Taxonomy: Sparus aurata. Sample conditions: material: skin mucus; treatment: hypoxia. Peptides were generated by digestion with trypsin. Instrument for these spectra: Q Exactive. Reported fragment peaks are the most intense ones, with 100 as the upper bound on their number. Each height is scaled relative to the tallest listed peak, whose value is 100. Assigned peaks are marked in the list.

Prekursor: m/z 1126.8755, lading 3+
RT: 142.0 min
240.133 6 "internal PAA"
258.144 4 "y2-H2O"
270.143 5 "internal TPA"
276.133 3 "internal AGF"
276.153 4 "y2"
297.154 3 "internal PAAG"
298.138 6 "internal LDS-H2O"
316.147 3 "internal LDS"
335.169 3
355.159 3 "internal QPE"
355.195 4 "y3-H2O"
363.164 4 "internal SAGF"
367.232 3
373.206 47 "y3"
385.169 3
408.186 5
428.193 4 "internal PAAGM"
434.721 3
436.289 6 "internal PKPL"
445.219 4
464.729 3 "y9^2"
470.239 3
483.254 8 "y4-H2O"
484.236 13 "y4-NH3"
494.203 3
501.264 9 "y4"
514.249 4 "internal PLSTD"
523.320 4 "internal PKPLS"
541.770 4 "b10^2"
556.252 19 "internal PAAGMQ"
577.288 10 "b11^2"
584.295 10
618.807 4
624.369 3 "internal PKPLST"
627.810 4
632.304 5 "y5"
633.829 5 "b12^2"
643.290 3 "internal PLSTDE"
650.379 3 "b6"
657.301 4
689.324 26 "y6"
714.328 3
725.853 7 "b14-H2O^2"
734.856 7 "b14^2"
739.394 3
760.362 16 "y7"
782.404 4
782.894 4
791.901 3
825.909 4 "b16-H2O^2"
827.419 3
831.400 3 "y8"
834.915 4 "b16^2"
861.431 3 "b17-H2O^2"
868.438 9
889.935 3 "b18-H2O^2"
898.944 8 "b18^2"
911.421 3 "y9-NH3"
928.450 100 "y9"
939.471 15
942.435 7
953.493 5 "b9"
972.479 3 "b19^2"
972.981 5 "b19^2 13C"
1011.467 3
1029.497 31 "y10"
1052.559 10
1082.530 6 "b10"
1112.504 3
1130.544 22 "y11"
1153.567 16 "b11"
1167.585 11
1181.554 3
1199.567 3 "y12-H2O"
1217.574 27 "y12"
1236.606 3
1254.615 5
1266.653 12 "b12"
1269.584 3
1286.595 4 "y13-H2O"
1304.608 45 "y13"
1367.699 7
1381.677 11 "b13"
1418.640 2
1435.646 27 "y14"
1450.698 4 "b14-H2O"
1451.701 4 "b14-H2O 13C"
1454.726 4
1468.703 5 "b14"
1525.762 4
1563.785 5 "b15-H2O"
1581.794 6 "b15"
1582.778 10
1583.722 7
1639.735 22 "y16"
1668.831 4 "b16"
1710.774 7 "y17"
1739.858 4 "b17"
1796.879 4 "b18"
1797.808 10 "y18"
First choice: DVPKPLSTDEALDSLSAGFMSSTTPAAGMQPEK
Est. probability: 0.99
Formula: C144H232N36O53S2; Monoisotopic mass: 3377.6007 Da; Mass error: +1.2 ppm; Explained intensity: 79%; Bonds covered: 24 of 32; From protein: Calpastatin (cast, A0A671UB59); Protein positions: 288-320; Taxon: Sparus aurata; Order not shown by the fragments: D1-L6, S7-D9, E32-K33